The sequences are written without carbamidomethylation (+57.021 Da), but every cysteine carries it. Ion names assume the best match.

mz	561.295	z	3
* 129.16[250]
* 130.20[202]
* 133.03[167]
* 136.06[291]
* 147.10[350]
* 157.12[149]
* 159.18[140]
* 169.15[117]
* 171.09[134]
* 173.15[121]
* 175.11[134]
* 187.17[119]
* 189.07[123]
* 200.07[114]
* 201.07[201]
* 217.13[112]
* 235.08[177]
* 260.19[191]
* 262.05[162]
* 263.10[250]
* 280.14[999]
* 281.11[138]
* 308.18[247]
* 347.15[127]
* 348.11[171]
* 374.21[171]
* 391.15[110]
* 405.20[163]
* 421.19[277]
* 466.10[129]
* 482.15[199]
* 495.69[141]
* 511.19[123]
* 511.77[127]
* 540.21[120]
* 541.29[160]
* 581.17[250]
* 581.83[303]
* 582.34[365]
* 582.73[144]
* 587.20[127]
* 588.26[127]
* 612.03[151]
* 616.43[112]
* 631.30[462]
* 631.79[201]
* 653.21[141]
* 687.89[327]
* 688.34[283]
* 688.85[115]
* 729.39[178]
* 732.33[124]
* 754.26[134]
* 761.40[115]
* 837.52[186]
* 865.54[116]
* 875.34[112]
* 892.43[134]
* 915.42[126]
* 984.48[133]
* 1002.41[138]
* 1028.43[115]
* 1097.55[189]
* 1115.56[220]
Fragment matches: 147.10 y1 | 260.19 y2 | 347.15 y3 | 495.69 y8 2+ | 581.83 y10 2+ | 631.30 y11 2+ | 687.89 y12 2+ | 761.40 y13 2+ | 308.18 b2 | 421.19 b3 | 129.16 y1-H2O | 133.03 a1 | 280.14 a2 | 136.06 Imm-Y
Assignment: CFLVGDRPNLYSLK, 0.99
Chemical formula: C76H120N20O21S
Calculated monoisotopic mass: 1680.8658 Da
Explained intensity: 35%
Cleavages seen: 8 of 13
Protein: Glycosyl transferase, group 1 (Tery_1360, Q116A2)
Location: 1841-1854
Taxon: Trichodesmium erythraeum
Precursor neutral mass: 1680.863 Da

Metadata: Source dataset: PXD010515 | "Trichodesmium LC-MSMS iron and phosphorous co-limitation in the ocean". Sample origin: Trichodesmium erythraeum IMS101. The sample: strain: IMS101. Digest: trypsin. Acquired on Orbitrap Fusion. Fragment masses are of low resolution, good to about 0.5 m/z.